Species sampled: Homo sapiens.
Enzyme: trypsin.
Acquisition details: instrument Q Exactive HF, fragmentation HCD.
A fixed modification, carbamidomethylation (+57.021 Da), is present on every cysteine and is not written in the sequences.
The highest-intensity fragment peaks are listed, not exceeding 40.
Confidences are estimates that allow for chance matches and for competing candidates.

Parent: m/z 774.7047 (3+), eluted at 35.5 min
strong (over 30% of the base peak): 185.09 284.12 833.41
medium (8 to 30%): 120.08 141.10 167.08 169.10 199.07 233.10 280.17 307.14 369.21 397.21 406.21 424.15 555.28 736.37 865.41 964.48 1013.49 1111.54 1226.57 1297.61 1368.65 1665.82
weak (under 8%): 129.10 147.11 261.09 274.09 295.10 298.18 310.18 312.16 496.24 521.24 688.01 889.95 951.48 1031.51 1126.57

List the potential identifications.
EMPADLPSLAADFVESKDVCK
Confidence: high
Runners-up: none

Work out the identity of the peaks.
y1 147.11
y2 307.14
y3 406.21
y4 521.24
y6 736.37
y7 865.41
y8 964.48
y9 1111.54
y10 1226.57
y11 1297.61
y12 1368.65
y15 1665.82
y15 2+ 833.41
y16 2+ 889.95
y19 2+ 1031.51
y19 3+ 688.01
b2 261.09
y1-H2O 129.10
a2 233.10
internal PA-CO 141.10
internal PS-H2O 167.08
internal PA 169.10
internal PS 185.09
internal LPS-H2O 280.17
internal PAD 284.12
internal LPS 298.18
internal PSLA 369.21
internal PADL 397.21
internal PSLAAD 555.28
imm(F) 120.08